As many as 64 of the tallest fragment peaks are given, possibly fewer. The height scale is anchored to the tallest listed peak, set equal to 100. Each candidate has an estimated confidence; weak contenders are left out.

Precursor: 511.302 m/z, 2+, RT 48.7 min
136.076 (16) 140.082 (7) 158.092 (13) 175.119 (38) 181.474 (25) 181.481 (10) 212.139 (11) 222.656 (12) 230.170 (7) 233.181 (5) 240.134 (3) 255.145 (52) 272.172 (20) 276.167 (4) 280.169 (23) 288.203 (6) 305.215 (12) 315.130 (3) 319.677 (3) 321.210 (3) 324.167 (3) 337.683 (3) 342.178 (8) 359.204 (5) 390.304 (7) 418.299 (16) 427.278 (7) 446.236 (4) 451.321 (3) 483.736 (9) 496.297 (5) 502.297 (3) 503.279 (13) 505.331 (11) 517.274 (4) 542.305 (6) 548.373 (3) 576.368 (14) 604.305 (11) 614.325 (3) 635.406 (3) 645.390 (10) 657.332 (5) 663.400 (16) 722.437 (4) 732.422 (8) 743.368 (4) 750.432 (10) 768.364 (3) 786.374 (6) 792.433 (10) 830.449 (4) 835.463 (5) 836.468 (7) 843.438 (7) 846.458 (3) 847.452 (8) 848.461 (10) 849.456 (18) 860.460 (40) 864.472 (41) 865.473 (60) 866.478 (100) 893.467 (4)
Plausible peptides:
* (tmtpro)-ISASSPR [70%]
* (tmtpro)-LSASSPR [30%]
The sequence fits with Ile and with Leu.
Observed mass: 1020.589 Da
What each peak is for the leading candidate: 255.145 is y2-NH3, 175.119 is y1, 272.172 is y2, 418.299 is b1, 663.400 is b4, 576.368 is b3, 158.092 is y1-NH3, 305.215 is tag ion, 505.331 is b2, 604.305 is y6, 750.432 is b5, 645.390 is b4-H2O, 732.422 is b5-H2O, 342.178 is y3-NH3, 390.304 is a1, 359.204 is y3, 722.437 is a5, 517.274 is y5, 446.236 is y4, 635.406 is a4, 548.373 is a3, 502.297 is precursor-H2O(2+)

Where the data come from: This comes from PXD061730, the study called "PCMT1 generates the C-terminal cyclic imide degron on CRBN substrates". Species listed for the study: Homo sapiens and Mus musculus. Sample details: run type: fraction series; material: hippocampus; tmt channels: wild type and Crbn knockout mice (4 each); fraction: 7. Protease for the digest: trypsin. These are HCD spectra acquired on Orbitrap Eclipse.